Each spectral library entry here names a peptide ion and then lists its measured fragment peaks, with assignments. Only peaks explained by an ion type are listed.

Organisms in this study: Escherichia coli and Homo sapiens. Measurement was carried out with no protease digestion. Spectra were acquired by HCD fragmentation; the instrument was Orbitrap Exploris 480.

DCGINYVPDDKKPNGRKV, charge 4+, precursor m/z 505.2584
627.351 100 = y(11)(2+)
670.400 46 = y(6)
191.048 24 = a(2)
136.076 19 = immonium Y
418.570 14 = y(11)(3+)
143.118 14 = int GI-CO
676.888 12 = y(12)(2+)
250.119 11 = int NY-CO
278.114 11 = int NY
798.497 10 = y(7)
521.313 10 = y(9)(2+)
666.252 9 = b(6)
328.117 9 = int PDD
456.208 9 = int PDDK
219.043 9 = b(2)
584.308 8 = int PDDKK
578.824 8 = y(10)(2+)
815.439 8 = y(14)(2+)
171.113 7 = int GI
618.839 6 = y(11)-NH3(2+)
377.182 5 = int NYV
276.065 5 = b(3)
285.158 5 = int GIN
618.348 5 = y(11)-H2O(2+)
463.801 5 = y(8)(2+)
758.419 5 = y(13)(2+)
503.189 5 = b(5)
Chance of being right: 99%

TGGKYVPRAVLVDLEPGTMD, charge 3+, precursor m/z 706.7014
678.887 100 = b(13)(2+)
520.207 97 = y(5)
799.949 69 = b(15)(2+)
256.130 50 = int PGT
136.076 46 = immonium Y
238.119 41 = int PGT-H2O
735.430 39 = b(14)(2+)
265.086 37 = y(2)
606.325 21 = b(6)
1356.761 21 = b(13)
502.195 20 = y(5)-H2O
621.378 18 = b(12)(2+)
571.839 16 = b(11)(2+)
1598.891 15 = b(15)
159.076 12 = b(2)
387.172 12 = int PGTM
507.254 11 = b(5)
918.504 10 = b(18)-H2O(2+)
344.194 9 = b(4)
Chance of being right: 99%

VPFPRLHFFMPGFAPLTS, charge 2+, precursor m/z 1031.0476
1272.678 100 = b(10)
417.235 83 = y(4)
211.144 79 = int PL
1644.860 71 = b(14)
183.149 66 = int PL-CO
1616.870 60 = a(14)
120.081 57 = immonium F
1244.679 43 = a(10)
823.430 42 = b(14)(2+) 13C
789.416 40 = y(8)
822.932 37 = b(14)(2+)
312.193 35 = int PLT
373.187 32 = int PGFA
399.225 28 = y(4)-H2O
1141.625 28 = b(9)
110.071 28 = immonium H
787.912 27 = b(13)(2+) 13C
636.838 27 = b(10)(2+)
1574.824 24 = b(13) 13C
207.097 23 = y(2)
488.273 23 = y(5)
714.379 22 = b(12)(2+) 13C
1573.820 22 = b(13)
571.321 19 = b(9)(2+)
787.412 19 = b(13)(2+)
713.877 18 = b(12)(2+)
994.575 17 = b(8)
847.499 17 = b(7)
197.128 16 = b(2)
215.139 16 = int LT
169.097 14 = int AP
155.083 13 = int PG
169.134 13 = a(2)
920.466 11 = y(9)
583.326 10 = int PGFAPL
1426.756 10 = b(12)
383.230 9 = int APLT
282.182 9 = int APL
189.087 9 = y(2)-H2O
294.182 9 = int PLT-H2O
Chance of being right: 99%

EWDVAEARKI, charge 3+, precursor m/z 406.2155
687.414 100 = y(6)
616.377 43 = y(5)
344.211 40 = y(6)(2+)
451.260 36 = y(8)(2+)
487.335 35 = y(4)
298.119 24 = b(2)-H2O
159.092 12 = immonium W
393.746 11 = y(7)(2+)
413.145 10 = b(3)-H2O
132.102 9 = y(1)
Chance of being right: 99%

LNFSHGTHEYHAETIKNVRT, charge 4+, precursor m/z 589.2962
110.071 100 = immonium H
747.696 90 = y(19)(3+)
709.684 87 = y(18)(3+)
228.134 75 = b(2)
631.650 69 = y(16)(3+)
878.443 63 = y(15)(2+)
489.279 55 = y(4)
617.376 50 = y(5)
1031.585 43 = y(9)
120.081 39 = immonium F
136.076 39 = immonium Y
831.510 37 = y(7)
584.828 37 = y(10)(2+)
666.360 35 = y(11)(2+)
960.540 31 = y(8)
211.108 30 = b(2)-NH3
209.104 28 = int HA
585.040 25 = p-NH3(4+)
200.140 24 = a(2)
730.878 21 = y(12)(2+)
799.411 18 = y(13)(2+)
225.098 18 = int SH
946.973 17 = y(16)(2+)
516.299 16 = y(9)(2+)
804.353 15 = b(14)-NH3(2+)
803.857 13 = b(14)-H2O(2+)
Chance of being right: 99%